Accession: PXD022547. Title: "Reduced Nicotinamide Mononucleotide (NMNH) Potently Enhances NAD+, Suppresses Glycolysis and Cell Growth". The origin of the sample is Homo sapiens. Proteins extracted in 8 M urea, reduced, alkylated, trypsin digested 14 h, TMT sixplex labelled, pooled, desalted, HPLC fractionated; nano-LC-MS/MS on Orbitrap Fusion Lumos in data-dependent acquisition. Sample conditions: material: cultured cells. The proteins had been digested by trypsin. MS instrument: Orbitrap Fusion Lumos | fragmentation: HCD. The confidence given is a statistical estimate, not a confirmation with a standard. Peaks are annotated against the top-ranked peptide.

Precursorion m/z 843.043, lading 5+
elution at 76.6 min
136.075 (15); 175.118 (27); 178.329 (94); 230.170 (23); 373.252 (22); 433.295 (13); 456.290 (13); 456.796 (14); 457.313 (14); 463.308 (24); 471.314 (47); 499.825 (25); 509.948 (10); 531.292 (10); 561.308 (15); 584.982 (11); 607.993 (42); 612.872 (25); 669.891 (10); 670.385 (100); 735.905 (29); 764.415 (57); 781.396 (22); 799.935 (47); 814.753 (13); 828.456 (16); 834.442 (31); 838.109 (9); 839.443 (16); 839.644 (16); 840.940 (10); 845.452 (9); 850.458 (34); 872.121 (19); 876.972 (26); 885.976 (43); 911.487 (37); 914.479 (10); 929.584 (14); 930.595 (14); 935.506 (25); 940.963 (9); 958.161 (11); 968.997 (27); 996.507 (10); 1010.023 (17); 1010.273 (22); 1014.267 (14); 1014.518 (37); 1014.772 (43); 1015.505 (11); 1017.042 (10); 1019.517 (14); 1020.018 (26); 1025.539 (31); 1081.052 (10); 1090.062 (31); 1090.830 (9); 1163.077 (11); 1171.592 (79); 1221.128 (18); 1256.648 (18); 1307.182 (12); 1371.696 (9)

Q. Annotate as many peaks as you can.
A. 670.385 -> b9++; 1171.592 -> y17++; 764.415 -> b11++; 471.314 -> b5++; 799.935 -> b12++; 885.976 -> b14++; 607.993 -> y13+++; 911.487 -> y13++; 850.458 -> b13++; 834.442 -> y7; 1025.539 -> y15++; 1090.062 -> y16++; 735.905 -> b10++; 175.118 -> y1; 968.997 -> y14++; 876.972 -> b14-H2O++; 499.825 -> b6++; 612.872 -> b8++; 935.506 -> b15++; 230.170 -> whole tag; 373.252 -> b3++; 781.396 -> y17+++; 1256.648 -> y19++; 1221.128 -> y18++; 839.443 -> precursor-H2O^5; 839.644 -> precursor-NH3^5; 136.075 -> imm. Y; 1307.182 -> y20++; 1163.077 -> y17-NH3++; 958.161 -> y23+++; 531.292 -> y11+++; 914.479 -> y22+++; 1017.042 -> b16++; 1081.052 -> y16-H2O++; 838.109 -> y19+++

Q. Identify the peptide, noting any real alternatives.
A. (tmt)-SAK(tmt)PVGPEDMGATAVYELDTEK(tmt)ERDAQAIFER
Chance of being right: 99%
Alternatives: none in contention

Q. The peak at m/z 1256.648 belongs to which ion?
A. The annotation at m/z 1256.648 is y19++, which stands for the last 19 residues (AVYELDTEKERDAQAIFER), charge 2+.